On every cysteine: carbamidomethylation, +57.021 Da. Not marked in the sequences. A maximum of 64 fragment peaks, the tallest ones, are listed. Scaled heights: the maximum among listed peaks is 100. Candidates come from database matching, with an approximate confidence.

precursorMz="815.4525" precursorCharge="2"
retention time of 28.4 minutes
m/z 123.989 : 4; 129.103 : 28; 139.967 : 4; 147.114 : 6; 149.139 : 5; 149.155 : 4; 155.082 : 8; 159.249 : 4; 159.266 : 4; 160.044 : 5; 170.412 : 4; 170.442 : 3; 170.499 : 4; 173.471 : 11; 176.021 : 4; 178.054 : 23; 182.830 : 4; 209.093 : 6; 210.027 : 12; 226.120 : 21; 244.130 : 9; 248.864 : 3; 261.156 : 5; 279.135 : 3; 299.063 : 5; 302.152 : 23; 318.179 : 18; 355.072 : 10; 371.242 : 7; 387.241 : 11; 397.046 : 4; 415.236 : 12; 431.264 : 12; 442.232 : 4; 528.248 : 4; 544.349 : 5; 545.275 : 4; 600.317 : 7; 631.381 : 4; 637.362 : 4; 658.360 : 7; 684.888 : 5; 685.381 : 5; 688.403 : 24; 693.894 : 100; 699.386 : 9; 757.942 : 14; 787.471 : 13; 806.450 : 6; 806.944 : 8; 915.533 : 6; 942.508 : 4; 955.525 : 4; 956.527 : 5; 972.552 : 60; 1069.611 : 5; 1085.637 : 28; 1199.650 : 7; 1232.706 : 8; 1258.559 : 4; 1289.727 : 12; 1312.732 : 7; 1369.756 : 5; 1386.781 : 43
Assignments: 147.114 is y1, 261.156 is y2, 318.179 is y3, 431.264 is y4, 544.349 is y5, 631.381 is y6, 688.403 is y7, 787.471 is y8, 915.533 is y9, 972.552 is y10, 1085.637 is y11, 1232.706 is y12, 1289.727 is y13, 1386.781 is y14, 693.894 is y14(2+), 757.942 is y15(2+), 244.130 is b2, 545.275 is b5, 658.360 is b6, 942.508 is b9, 1199.650 is b12, 1312.732 is b13, 1369.756 is b14, 685.381 is b14(2+), 129.103 is y1-H2O, 955.525 is y10-NH3, 684.888 is y14-H2O(2+), 226.120 is b2-H2O, 528.248 is b5-NH3, 806.450 is precursor-H2O(2+), 806.944 is precursor-NH3(2+), 155.082 is PG internal, 302.152 is PGF internal, 415.236 is PGFI internal, 600.317 is PGFIGQ internal, 956.527 is y10-NH3 iso1
Call: DKPGFIGQVGSLLGNK (almost certain)
Monoisotopic mass: 1628.8886 Da | Error: +1.1 ppm | Cleavages seen: 15 of 15 | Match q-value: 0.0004 | Protein match: D-3-phosphoglycerate dehydrogenase (serA, Q1PZY1) | Location: 470-485 | Species: Kuenenia stuttgartiensis | Measured neutral mass: 1628.890 Da | Order taken from the database: none

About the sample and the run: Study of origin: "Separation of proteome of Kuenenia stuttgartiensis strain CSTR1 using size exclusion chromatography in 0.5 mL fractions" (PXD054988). organism=Candidatus Kuenenia stuttgartensis. The sample: run type: fraction series; strain: CSTR1; material: cell extract; extract: size exclusion fraction F18 (0.5 mL); fraction: F18. Proteolysis: trypsin. Acquisition details: instrument Orbitrap Fusion, fragmentation HCD.